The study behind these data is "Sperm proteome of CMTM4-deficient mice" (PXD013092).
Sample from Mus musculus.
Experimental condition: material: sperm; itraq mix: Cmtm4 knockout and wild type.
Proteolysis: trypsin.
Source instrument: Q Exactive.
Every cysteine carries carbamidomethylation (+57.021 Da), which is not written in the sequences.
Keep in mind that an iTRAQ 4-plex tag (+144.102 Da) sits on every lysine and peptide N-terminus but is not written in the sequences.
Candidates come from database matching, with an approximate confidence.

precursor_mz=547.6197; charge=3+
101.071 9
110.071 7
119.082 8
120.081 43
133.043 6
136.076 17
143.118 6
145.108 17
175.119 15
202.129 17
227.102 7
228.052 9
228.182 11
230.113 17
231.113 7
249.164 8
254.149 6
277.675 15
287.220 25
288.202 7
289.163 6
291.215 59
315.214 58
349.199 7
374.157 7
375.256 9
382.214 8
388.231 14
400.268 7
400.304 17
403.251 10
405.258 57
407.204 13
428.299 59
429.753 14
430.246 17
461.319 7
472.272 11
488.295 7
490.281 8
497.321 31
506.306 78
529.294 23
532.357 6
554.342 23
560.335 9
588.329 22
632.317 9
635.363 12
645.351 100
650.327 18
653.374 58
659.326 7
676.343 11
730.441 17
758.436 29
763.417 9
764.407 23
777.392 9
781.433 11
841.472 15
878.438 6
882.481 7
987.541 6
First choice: FDVSGLTTEQMLR
P(correct): 0.90
PTMs: only the fixed ones; Theoretical neutral mass: 1639.8361 Da; Mass error: +0.7 ppm; Bonds covered: 7 of 12; Organism: Mus musculus; Measured neutral mass: 1639.837 Da; Order not fixed by the main ion series: F1-D2, V3-G5, E9-M11
Labelled peaks:
y1 175.119
y2 288.202
y5 676.343
y6 777.392
y7 878.438
b2 407.204
b5 650.327
b6 763.417
y4-H2O 529.294
b5-H2O 632.317
Q immonium 101.071
F immonium 120.081
cleaved tag 145.108